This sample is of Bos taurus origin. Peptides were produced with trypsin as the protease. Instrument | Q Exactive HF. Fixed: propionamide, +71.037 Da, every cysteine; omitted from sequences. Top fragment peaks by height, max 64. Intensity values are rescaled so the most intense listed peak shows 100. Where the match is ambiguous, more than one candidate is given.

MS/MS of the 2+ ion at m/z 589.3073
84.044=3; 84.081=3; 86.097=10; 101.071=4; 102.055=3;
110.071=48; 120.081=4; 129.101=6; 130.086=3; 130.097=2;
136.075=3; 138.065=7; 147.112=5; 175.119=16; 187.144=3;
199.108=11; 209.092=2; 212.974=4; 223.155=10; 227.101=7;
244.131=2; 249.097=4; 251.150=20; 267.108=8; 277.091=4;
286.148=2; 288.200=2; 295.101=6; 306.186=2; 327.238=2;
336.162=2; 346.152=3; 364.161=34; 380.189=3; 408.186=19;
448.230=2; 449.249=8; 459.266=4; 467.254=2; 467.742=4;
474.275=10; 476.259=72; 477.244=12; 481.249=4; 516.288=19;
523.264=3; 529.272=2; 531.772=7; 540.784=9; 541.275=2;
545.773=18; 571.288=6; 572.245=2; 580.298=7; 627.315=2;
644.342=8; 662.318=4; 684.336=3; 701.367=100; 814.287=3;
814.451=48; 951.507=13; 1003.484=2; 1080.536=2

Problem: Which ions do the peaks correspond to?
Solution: y1 = 175.119 | y4 = 459.266 | y5 = 516.288 | y6 = 644.342 | y7 = 701.367 | y8 = 814.451 | y9 = 951.507 | y9++ = 476.259 | y10 = 1080.536 | y10++ = 540.784 | b2 = 227.101 | b3 = 364.161 | b4 = 477.244 | b6 = 662.318 | b10 = 1003.484 | y2-NH3 = 286.148 | y6-NH3 = 627.315 | y7-NH3 = 684.336 | y9-NH3++ = 467.742 | y10-H2O++ = 531.772 | b2-H2O = 209.092 | b3-H2O = 346.152 | a2 = 199.108 | a3 = 336.162 | a4 = 449.249 | prec-H2O++ = 580.298 | int(HL-CO) = 223.155 | int(EH-H2O) = 249.097 | int(HL) = 251.150 | int(EH) = 267.108 | int(EHL) = 380.189 | immonium E-H2O = 84.044 | immonium L/I = 86.097 | immonium Q = 101.071 | immonium E = 102.055 | immonium H = 110.071

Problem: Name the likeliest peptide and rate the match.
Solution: PEHLGQGGVQR 0.99